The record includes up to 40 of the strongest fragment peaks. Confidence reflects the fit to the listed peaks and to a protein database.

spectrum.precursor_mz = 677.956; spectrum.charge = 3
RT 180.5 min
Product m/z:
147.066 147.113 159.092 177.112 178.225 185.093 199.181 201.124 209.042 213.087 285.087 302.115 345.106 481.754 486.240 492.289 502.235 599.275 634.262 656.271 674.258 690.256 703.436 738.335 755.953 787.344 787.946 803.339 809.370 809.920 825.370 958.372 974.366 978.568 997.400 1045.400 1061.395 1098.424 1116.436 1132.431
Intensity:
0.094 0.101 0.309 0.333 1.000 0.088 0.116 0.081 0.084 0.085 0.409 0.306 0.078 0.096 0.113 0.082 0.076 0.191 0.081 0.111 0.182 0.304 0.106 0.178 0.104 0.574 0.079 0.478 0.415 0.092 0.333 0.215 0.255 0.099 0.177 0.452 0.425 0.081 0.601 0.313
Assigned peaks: y1 at 147.113, y4 at 492.289, y7 at 809.370, y8 at 958.372, y9 at 1045.400, y10 at 1116.436, b2 at 302.115, b6 at 690.256, b7 at 803.339, y10-H2O at 1098.424, internal-PSGM[Oxidation]L at 502.235, imm. W at 159.092
Candidate: WDPSGM[Oxidation]LLASC[Methylthio]SDDMTLK - 55% / WDPSGMLLASC[Methylthio]SDDM[Oxidation]TLK - 45%
Same sequence; the site is what is uncertain.
Source protein: F-box-like/WD repeat-containing protein TBL1X (Tbl1x, Q9QXE7) | Residues: 370-387 | Organism: Mus musculus | Observed mass: 2030.846 Da

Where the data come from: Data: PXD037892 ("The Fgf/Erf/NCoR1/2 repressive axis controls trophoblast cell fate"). organism=Mus musculus. Anti-FLAG M2 co-immunoprecipitation from nuclear extracts of Tbl1x-3xFlag trophoblast stem cells; on-bead trypsin/LysC digestion; nano RSLC coupled to Orbitrap Fusion Lumos or Q Exactive HF. Experimental condition: strain: TSGFP trophoblast stem cell line; material: trophoblast stem cells; genotype: Tbl1x-3xFlag overexpression; treatment: PD0325901; dose: 3 µM; extract: anti-FLAG co-immunoprecipitation of nuclear extract, on-bead digest; method: Orbitrap Fusion Lumos. Protease: trypsin. Which fragmentation method? HCD.